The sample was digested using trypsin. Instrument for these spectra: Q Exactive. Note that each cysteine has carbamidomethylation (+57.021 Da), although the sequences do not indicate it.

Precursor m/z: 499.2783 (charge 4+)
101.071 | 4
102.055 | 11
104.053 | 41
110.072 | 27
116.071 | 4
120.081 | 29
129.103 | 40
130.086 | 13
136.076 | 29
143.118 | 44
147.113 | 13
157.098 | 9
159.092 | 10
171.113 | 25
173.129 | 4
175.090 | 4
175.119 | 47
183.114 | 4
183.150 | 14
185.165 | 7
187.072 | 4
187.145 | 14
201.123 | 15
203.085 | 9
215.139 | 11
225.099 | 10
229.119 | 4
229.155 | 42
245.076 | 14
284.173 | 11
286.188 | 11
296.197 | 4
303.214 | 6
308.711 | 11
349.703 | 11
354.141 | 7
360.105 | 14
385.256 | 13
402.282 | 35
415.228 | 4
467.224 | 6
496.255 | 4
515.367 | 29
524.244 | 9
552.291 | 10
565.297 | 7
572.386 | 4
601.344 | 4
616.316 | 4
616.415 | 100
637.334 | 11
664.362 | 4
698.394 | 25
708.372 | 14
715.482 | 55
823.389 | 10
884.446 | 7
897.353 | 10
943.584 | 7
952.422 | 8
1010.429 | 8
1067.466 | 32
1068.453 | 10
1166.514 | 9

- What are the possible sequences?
  VGLSHELADEDIVTIVKR
Estimated probability: 99%

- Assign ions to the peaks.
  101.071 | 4 [n/a]
102.055 | 11 [Imm-E]
104.053 | 41 [n/a]
110.072 | 27 [Imm-H]
116.071 | 4 [n/a]
120.081 | 29 [n/a]
129.103 | 40 [a2]
130.086 | 13 [n/a]
136.076 | 29 [n/a]
143.118 | 44 [n/a]
147.113 | 13 [n/a]
157.098 | 9 [b2]
159.092 | 10 [n/a]
171.113 | 25 [n/a]
173.129 | 4 [n/a]
175.090 | 4 [n/a]
175.119 | 47 [y1]
183.114 | 4 [n/a]
183.150 | 14 [n/a]
185.165 | 7 [n/a]
187.072 | 4 [n/a]
187.145 | 14 [n/a]
201.123 | 15 [n/a]
203.085 | 9 [n/a]
215.139 | 11 [n/a]
225.099 | 10 [n/a]
229.119 | 4 [n/a]
229.155 | 42 [n/a]
245.076 | 14 [n/a]
284.173 | 11 [n/a]
286.188 | 11 [y2-NH3]
296.197 | 4 [n/a]
303.214 | 6 [y2]
308.711 | 11 [y5 2+]
349.703 | 11 [n/a]
354.141 | 7 [internal SHE]
360.105 | 14 [internal DED]
385.256 | 13 [y3-NH3]
402.282 | 35 [y3]
415.228 | 4 [n/a]
467.224 | 6 [internal LSHE]
496.255 | 4 [n/a]
515.367 | 29 [y4]
524.244 | 9 [n/a]
552.291 | 10 [n/a]
565.297 | 7 [n/a]
572.386 | 4 [n/a]
601.344 | 4 [n/a]
616.316 | 4 [n/a]
616.415 | 100 [y5]
637.334 | 11 [n/a]
664.362 | 4 [n/a]
698.394 | 25 [n/a]
708.372 | 14 [n/a]
715.482 | 55 [y6]
823.389 | 10 [n/a]
884.446 | 7 [n/a]
897.353 | 10 [n/a]
943.584 | 7 [n/a]
952.422 | 8 [n/a]
1010.429 | 8 [n/a]
1067.466 | 32 [n/a]
1068.453 | 10 [n/a]
1166.514 | 9 [n/a]

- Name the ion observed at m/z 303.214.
  The annotation at m/z 303.214 is y2, which stands for the last 2 residues (KR), charge 1+.